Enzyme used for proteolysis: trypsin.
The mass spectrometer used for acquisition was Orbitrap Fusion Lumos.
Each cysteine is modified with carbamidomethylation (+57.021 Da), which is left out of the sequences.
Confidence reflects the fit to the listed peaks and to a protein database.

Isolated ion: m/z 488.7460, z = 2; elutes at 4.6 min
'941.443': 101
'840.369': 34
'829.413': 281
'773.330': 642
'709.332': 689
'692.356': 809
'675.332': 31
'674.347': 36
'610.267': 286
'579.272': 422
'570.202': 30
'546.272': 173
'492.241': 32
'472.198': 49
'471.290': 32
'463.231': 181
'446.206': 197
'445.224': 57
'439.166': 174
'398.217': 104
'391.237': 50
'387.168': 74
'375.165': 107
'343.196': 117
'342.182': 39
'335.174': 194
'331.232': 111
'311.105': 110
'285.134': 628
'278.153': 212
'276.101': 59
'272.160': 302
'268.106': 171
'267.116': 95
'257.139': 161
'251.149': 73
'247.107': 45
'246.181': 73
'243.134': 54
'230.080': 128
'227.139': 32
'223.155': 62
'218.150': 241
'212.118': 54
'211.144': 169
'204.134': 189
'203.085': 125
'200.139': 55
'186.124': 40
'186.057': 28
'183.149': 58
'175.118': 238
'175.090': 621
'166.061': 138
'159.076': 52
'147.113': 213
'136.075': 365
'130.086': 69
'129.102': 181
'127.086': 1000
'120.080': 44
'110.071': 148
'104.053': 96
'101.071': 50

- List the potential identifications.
  FHLSTTDR
Confidence: confident

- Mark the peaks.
  110.071 -> imm(H); 120.080 -> imm(F); 175.118 -> y1; 257.139 -> a2; 285.134 -> b2; 335.174 -> b6-H2O++; 398.217 -> b3; 492.241 -> y4; 579.272 -> y5; 674.347 -> y6-H2O; 675.332 -> y6-NH3; 692.356 -> y6; 829.413 -> y7

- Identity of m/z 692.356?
  The identity of the m/z 692.356 peak is y6: the last 6 residues (LSTTDR), charge 1+.

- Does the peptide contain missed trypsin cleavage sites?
  Missed cleavages: none.